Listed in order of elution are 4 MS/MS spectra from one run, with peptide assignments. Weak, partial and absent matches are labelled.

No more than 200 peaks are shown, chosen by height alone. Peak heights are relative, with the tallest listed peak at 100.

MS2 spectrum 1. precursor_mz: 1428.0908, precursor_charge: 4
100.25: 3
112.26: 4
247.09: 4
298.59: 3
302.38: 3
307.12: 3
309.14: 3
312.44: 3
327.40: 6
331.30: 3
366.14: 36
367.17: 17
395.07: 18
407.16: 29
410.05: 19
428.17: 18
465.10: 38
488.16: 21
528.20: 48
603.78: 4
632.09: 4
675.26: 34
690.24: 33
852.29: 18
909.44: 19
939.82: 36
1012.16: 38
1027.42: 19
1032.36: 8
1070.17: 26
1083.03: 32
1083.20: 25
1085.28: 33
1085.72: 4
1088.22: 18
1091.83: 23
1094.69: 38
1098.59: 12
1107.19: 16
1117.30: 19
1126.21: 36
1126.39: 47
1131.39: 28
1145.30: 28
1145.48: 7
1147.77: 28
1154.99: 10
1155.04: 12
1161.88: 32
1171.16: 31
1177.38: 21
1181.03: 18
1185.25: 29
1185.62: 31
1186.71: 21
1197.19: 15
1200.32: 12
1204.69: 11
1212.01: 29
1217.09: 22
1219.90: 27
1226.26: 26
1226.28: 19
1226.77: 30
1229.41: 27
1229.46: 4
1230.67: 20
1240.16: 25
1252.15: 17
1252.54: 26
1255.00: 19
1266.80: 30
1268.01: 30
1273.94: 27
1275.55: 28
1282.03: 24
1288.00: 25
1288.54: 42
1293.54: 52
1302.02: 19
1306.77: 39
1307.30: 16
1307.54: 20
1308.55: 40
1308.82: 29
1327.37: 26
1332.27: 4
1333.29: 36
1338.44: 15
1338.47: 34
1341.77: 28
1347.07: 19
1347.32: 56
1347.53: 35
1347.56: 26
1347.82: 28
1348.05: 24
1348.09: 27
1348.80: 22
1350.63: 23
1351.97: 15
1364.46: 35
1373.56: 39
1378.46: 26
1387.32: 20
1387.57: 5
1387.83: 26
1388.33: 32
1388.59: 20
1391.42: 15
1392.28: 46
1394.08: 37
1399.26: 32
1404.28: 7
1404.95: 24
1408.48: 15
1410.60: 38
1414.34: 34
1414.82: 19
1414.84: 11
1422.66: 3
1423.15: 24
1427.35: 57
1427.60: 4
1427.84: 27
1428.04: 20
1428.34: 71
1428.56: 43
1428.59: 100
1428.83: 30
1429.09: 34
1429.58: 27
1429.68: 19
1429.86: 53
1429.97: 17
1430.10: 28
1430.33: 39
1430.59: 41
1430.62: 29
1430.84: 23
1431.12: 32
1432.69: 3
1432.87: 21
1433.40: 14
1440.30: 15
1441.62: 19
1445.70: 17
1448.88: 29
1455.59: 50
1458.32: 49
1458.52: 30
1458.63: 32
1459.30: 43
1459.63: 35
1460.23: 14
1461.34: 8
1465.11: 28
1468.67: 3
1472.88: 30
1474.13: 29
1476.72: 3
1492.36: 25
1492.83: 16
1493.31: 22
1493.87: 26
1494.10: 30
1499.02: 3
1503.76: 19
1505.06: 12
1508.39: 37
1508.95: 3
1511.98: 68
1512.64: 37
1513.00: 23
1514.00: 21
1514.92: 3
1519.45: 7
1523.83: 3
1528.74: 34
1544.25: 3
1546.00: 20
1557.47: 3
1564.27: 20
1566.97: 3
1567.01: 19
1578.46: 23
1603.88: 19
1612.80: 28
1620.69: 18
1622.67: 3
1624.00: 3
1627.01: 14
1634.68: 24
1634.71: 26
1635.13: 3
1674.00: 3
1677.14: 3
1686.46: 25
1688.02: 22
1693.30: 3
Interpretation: not identified

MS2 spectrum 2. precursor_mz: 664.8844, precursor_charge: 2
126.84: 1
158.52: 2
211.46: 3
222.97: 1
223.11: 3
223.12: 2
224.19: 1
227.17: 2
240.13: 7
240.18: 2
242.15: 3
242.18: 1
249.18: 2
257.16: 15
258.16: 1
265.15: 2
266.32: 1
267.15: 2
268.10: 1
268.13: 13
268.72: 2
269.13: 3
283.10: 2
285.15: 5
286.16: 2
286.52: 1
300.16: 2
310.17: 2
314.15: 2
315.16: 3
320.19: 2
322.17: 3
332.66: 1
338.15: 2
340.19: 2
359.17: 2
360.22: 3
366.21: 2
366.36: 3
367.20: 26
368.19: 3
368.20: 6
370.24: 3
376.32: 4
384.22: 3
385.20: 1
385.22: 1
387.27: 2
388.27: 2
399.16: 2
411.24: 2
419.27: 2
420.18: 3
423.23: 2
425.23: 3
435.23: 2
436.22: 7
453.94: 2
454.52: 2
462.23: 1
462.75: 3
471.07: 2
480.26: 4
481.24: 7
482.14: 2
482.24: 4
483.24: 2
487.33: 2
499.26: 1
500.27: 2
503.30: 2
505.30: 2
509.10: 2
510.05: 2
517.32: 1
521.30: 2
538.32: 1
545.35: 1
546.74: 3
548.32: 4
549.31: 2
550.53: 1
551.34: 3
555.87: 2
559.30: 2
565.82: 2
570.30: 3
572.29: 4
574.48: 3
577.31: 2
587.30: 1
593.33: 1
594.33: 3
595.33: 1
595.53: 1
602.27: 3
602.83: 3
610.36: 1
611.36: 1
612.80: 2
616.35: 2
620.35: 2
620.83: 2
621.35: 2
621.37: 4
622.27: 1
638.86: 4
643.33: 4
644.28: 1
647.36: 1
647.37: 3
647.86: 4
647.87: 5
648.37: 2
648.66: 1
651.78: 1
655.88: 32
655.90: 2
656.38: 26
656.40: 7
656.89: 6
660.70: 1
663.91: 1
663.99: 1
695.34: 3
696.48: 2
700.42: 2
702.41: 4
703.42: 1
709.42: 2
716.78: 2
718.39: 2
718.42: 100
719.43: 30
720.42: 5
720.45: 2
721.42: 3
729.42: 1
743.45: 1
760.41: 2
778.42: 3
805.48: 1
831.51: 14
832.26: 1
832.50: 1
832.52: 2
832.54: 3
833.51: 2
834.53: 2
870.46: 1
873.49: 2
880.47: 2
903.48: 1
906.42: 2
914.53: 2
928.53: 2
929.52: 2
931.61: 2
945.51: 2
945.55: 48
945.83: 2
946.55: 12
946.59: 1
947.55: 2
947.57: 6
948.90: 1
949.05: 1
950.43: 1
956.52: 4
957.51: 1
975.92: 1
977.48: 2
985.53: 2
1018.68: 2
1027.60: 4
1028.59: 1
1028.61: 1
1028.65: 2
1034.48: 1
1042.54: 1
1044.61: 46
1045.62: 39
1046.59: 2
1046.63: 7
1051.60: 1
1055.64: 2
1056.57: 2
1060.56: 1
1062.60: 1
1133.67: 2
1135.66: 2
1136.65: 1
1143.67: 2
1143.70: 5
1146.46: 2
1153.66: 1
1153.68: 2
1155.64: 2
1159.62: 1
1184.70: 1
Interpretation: unknown

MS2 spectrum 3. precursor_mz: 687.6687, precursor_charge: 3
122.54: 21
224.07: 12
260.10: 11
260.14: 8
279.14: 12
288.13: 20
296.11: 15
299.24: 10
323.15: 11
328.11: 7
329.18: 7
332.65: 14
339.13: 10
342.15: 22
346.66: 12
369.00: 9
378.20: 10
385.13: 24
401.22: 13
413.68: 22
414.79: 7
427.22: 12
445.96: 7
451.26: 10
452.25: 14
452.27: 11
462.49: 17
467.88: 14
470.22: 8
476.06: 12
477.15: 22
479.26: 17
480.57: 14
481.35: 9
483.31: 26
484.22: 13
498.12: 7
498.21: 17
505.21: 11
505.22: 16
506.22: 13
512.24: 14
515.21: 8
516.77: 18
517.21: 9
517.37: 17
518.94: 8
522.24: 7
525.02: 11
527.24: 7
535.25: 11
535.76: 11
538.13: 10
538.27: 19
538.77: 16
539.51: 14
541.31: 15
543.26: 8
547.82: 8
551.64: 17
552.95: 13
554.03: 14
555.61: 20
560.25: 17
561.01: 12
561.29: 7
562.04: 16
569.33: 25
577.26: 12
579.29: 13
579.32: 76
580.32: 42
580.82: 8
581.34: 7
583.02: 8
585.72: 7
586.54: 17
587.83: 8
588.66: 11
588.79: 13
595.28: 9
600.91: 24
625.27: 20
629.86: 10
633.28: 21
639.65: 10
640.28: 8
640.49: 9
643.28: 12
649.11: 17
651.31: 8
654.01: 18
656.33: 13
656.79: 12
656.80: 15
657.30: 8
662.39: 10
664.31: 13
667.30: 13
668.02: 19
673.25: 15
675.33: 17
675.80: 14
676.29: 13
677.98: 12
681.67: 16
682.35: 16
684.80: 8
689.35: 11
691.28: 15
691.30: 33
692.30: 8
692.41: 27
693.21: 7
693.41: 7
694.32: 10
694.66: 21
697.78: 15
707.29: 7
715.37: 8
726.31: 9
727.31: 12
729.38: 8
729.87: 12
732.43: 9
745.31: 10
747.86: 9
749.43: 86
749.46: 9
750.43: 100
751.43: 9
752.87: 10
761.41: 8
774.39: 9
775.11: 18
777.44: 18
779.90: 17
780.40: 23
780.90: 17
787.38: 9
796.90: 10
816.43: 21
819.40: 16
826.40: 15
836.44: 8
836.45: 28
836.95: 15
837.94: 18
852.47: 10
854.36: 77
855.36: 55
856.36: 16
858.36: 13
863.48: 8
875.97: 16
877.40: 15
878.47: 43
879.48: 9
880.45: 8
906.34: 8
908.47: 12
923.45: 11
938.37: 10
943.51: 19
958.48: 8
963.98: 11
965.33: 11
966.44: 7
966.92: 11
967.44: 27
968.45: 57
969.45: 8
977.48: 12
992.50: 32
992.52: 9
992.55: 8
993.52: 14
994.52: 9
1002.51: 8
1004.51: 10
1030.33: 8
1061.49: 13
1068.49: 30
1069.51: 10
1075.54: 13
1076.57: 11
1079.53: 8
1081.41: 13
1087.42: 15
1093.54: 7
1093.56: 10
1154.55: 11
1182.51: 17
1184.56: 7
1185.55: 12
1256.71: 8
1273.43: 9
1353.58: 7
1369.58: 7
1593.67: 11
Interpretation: no confident match

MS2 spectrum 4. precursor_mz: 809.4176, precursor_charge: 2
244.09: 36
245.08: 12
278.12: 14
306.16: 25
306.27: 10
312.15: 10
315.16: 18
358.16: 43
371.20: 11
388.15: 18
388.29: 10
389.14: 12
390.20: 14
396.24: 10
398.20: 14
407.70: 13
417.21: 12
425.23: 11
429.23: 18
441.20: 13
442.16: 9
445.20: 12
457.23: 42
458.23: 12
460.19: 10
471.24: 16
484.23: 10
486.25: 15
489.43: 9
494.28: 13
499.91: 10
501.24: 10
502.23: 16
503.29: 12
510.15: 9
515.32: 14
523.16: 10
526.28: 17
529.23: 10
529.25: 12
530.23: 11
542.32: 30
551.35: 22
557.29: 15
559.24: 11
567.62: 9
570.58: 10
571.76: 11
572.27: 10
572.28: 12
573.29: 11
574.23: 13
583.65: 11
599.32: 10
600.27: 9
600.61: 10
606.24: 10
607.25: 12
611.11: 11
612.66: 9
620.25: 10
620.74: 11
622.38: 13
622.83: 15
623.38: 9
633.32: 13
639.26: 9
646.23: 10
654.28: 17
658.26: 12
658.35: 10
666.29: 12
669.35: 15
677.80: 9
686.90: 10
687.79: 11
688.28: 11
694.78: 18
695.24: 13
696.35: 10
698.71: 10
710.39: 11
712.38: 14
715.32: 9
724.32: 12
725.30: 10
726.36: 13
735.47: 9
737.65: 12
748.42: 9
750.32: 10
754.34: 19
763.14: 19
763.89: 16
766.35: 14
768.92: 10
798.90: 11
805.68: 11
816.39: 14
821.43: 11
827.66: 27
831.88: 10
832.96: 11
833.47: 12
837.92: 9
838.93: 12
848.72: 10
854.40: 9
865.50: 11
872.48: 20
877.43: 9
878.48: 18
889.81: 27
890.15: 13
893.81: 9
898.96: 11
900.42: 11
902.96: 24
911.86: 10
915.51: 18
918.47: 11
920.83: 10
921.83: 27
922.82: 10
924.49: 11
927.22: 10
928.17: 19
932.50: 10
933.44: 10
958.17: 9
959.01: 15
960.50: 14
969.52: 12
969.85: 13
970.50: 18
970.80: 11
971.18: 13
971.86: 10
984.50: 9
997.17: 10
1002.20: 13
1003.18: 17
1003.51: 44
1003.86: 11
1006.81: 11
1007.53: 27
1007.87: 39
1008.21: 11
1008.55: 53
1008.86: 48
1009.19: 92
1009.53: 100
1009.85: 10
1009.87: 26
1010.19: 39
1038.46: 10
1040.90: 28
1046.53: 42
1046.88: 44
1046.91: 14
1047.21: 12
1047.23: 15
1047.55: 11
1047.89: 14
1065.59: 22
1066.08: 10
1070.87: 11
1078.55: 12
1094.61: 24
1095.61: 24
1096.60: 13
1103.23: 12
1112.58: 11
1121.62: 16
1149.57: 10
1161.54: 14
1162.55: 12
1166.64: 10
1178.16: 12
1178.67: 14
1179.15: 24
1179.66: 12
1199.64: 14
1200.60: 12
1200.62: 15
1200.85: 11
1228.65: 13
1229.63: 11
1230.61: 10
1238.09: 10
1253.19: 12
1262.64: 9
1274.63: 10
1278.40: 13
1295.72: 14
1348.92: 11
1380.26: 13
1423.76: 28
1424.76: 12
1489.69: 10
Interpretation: unidentified

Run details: Species: Homo sapiens. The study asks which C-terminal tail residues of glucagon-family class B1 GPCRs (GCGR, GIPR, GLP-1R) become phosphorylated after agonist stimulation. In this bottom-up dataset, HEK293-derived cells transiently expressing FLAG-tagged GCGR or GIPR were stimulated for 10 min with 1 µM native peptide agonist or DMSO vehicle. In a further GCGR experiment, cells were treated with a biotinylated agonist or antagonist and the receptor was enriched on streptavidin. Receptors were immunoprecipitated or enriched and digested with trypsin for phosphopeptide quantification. Sample conditions: strain: FreeStyle 293-F; material: cells; treatment: glucagon (1-29); dose: 1 µM; time: 10 min. Proteolysis was carried out with trypsin.